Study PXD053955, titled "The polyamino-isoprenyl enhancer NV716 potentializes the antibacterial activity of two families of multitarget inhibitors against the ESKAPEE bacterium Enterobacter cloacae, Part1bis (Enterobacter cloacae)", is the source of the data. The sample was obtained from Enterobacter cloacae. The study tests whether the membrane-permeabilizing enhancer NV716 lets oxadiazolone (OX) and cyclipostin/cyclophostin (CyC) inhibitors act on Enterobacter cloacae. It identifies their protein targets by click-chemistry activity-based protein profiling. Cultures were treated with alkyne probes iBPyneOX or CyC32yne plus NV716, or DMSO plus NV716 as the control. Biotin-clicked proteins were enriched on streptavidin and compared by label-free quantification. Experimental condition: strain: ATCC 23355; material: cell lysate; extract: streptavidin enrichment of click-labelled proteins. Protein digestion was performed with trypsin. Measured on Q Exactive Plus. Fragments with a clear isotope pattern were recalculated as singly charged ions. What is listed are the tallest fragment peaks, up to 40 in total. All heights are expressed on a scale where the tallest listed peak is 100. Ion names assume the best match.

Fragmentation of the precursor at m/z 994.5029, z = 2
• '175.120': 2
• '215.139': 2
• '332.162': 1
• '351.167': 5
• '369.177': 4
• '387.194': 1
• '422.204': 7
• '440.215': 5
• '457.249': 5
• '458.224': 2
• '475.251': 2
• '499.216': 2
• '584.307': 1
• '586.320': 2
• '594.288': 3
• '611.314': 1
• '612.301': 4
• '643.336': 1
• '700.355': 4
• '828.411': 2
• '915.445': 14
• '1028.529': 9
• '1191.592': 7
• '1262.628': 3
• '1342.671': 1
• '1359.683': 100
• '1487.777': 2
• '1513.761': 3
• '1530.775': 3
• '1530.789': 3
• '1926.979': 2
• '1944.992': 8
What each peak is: y1 175.12, a2 215.14, int. PAY 332.16, b4-H2O 369.18, b5-H2O 440.22, y4 457.25, b5 458.22, b6-H2O 611.31, b6-NH3 612.30, y5 643.34, y6 700.36, y7 828.41, y8 915.45, y9 1028.53, y10 1191.59, y11 1262.63, y12-NH3 1342.67, y12 1359.68, b14-H2O 1513.76, y13 1530.78
Suggested sequence: EIGSAK(carb)PAYISQGWGPQR 0.90
Molecular formula: C88H134N26O27
Theoretical neutral mass: 1986.9912 Da
Bond coverage: 11 of 17
Precursor neutral mass: 1986.991 Da
Order not fixed by the main ion series: E1-A5, G15-Q17